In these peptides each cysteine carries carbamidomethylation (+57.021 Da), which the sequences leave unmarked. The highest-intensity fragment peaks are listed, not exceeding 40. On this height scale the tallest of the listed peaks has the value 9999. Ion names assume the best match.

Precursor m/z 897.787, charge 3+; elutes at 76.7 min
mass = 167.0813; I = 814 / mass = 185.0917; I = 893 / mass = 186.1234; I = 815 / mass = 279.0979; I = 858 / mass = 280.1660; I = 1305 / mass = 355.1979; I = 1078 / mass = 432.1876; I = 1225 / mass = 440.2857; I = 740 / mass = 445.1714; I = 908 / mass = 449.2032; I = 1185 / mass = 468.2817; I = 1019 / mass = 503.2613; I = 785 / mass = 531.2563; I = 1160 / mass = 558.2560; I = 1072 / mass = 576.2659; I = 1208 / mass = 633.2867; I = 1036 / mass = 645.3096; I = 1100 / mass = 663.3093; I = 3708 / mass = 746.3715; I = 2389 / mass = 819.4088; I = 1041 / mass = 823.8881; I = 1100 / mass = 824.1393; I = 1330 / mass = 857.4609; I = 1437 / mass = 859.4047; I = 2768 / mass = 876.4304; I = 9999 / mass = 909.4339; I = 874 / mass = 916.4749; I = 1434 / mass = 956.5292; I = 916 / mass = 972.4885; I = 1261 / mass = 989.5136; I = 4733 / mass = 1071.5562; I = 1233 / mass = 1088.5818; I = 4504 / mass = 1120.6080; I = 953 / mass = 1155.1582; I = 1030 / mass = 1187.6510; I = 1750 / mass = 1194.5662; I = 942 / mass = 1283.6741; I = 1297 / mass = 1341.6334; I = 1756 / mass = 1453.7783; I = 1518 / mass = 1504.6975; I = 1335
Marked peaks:
663.3093	y_6
819.4088	y_7 +R
876.4304	y_8 +G
989.5136	y_9 +L
1088.5818	y_10 +V
1187.6510	y_11 +V
279.0979	b_2 +YD
576.2659	b_5 +PSI
633.2867	b_6 +G
746.3715	b_7 +I
909.4339	b_8 +Y
1194.5662	b_11 +GLD
1341.6334	b_12 +F
1504.6975	b_13 +Y
859.4047	y_8-17
972.4885	y_9-17
1071.5562	y_10-17
445.1714	b_4-18
558.2560	b_5-18
167.0813	internal PS-18
185.0917	internal PS
355.1979	internal PSIG
432.1876	internal PGYN
449.2032	internal YGLD
468.2817	internal PSIGI
531.2563	internal PGYNV
Peptide: YDPSIGIYGLDFYVVLGRPGYNVN
Estimated confidence: high
Formula: C127H183N29O36; Theoretical neutral mass: 2690.3381 Da; Matched intensity: 76%; Bond coverage: 13 of 23; From protein: Large ribosomal subunit protein uL5 (RpL11, P46222); Position in protein: 124-147; Species: Drosophila melanogaster; Peptide ends: one end was not made by the enzyme; Residues whose order the peaks leave open: Y1-D2, P3-I5, G9-D11, P19-N24

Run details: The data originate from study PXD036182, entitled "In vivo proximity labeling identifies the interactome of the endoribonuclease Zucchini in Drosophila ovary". Derived from Drosophila melanogaster. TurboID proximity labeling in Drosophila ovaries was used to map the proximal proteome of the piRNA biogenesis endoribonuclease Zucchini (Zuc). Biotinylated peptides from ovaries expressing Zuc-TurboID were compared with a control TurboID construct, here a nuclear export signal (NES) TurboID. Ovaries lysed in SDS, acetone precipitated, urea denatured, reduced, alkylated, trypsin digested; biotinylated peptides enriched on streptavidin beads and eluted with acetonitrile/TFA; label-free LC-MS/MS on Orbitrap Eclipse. The sample: material: ovary; genotype: transgenic Zucchini-TurboID; treatment: bait: Zucchini-TurboID; extract: streptavidin-enriched biotinylated peptides. Peptides were generated by digestion with trypsin. Instrument = Orbitrap Eclipse; fragmentation = HCD.